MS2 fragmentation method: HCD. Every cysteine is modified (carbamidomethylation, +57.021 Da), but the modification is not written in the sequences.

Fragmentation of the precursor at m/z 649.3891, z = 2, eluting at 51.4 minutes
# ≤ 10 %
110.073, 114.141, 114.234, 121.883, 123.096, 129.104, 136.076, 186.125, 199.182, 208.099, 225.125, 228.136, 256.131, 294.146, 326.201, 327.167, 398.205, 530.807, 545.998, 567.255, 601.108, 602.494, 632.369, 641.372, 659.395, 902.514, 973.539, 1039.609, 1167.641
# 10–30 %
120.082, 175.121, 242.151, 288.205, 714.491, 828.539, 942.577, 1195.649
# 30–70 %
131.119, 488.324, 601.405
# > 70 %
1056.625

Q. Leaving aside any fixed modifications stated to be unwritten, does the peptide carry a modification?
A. No reportable modification.

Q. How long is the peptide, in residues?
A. It has 11 residues.

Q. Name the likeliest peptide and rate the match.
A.
1) LQNNNLLSIIR | 0.99

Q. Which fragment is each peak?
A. 1056.625 -> y9+, 488.324 -> y4+, 601.405 -> y5+, 714.491 -> y6+, 242.151 -> b2+, 175.121 -> y1+, 942.577 -> y8+, 828.539 -> y7+, 288.205 -> y2+, 1039.609 -> y9-NH3+, 1167.641 -> y10-NH3+, 567.255 -> b5-NH3+, 225.125 -> b2-NH3+, 228.136 -> int(NL)